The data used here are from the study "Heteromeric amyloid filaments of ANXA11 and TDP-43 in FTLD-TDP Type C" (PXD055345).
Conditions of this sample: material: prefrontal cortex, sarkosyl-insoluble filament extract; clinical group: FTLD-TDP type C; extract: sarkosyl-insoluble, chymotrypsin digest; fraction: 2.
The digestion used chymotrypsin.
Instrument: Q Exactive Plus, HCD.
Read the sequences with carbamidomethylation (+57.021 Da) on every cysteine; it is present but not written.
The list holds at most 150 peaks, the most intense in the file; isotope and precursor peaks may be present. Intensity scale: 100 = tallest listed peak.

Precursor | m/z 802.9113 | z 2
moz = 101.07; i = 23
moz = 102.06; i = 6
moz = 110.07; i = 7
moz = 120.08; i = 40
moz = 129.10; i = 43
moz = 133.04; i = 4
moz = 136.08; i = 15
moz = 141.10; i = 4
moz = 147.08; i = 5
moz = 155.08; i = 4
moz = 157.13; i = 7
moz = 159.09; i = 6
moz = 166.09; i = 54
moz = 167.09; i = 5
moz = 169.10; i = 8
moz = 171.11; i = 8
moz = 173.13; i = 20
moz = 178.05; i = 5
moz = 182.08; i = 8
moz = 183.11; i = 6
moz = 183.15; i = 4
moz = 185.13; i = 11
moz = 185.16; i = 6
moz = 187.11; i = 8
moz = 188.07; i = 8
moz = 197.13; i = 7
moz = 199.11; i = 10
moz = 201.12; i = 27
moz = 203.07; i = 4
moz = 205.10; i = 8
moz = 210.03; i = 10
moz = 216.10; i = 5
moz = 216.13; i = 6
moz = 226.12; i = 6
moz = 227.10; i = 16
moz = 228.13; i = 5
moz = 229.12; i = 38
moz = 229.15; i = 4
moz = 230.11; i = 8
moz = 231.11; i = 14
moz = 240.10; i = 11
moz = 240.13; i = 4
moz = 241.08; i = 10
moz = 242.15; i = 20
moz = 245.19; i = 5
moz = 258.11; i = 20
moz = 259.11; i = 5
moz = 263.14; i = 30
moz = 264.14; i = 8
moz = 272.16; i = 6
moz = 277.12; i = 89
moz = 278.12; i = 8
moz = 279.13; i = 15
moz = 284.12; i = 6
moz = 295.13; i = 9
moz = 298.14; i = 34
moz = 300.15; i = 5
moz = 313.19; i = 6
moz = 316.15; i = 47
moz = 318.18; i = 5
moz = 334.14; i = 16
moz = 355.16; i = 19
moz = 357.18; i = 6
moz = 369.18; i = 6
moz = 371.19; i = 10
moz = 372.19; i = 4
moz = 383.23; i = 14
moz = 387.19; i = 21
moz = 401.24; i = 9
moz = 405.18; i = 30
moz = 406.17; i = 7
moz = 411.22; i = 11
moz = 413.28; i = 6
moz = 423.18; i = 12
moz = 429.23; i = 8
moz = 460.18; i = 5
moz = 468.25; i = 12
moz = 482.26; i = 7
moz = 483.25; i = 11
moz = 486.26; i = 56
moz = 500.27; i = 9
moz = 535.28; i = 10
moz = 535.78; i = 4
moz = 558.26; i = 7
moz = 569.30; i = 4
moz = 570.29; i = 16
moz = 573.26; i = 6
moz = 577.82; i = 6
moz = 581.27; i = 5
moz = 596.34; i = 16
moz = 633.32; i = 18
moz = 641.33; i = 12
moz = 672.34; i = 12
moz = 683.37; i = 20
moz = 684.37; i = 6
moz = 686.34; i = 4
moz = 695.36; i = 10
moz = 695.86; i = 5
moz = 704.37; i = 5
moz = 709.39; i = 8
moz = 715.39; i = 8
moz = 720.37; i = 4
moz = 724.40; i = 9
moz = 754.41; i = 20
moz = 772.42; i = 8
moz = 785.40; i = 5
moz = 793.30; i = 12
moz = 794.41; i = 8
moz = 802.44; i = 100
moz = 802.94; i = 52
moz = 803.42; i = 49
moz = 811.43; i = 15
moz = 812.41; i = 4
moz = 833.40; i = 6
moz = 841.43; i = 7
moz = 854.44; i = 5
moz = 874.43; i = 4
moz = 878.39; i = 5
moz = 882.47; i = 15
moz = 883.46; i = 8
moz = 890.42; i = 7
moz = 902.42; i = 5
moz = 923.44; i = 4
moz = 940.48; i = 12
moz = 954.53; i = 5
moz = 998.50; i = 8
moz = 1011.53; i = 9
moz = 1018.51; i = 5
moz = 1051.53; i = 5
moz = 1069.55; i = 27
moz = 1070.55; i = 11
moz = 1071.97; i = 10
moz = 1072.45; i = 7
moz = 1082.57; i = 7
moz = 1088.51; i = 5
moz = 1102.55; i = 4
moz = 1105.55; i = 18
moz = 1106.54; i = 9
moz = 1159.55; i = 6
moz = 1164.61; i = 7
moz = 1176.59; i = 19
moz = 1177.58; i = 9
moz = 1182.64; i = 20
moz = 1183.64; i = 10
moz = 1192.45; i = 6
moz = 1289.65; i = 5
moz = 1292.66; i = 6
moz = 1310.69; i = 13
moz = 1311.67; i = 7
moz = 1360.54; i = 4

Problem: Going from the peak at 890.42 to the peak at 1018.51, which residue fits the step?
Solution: Gap of 128.09 observed, consistent with residue mass 128.09 for lysine (K).

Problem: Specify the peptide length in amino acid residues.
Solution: Its length is 15 residues.

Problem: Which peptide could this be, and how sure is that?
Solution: LDSLASKGPEALQEF
Posterior probability: 99%
Lower-ranked matches: n/a

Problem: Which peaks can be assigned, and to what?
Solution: y_2-H2O 277.12; y_1 166.09; b_3 316.15; F immonium 120.08; b_2 229.12; b_3-H2O 298.14; y_3-H2O 405.18; b_11 1069.55; a_2 201.12; Q immonium 101.07; DSLA internal 387.19; b_8-H2O 754.41; b_12 1182.64; LQ internal 242.15; QE internal 258.11; y_11 1176.59; GPEA internal 355.16; y_10 1105.55; PE internal 227.10; b_13 1310.69; y_3 423.18; QE-H2O internal 240.10; b_11 iso1 1070.55; LA internal 185.13; b_4-H2O 411.22; b_12 iso1 1183.64; LQE internal 371.19; PE-CO internal 199.11; b_11^2+ 535.28; y_2 295.13; a_4 401.24; y_11 iso1 1177.58; b_5 500.27; QE-CO internal 230.11; b_8 772.42; b_4 429.23; b_10 998.50; b_7 715.39; y_2-H2O iso1 278.12; parent-NH3^2+ 794.41; y_8 890.42; LA-CO internal 157.13; b_12-H2O 1164.61; b_5-H2O 482.26; y_3-NH3 406.17; E immonium 102.06; y_7 833.40; SK internal 216.13; GPE internal 284.12; b_13-H2O 1292.66; SLA internal 272.16; y_11-NH3 1159.55; ALQ internal 313.19; y_10-NH3 1088.51; b_11-H2O 1051.53; y_12 1289.65; QE internal iso1 259.11; y_9 1018.51; y_1 iso1 167.09; GP internal 155.08; b_6-H2O 569.30; DS internal 203.07; b_14^2+ 720.37; LQE internal iso1 372.19; b_11^2+ iso1 535.78

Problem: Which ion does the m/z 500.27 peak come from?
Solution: The signal at m/z 500.27 corresponds to b_5, namely the first 5 residues (LDSLA), charge 1+.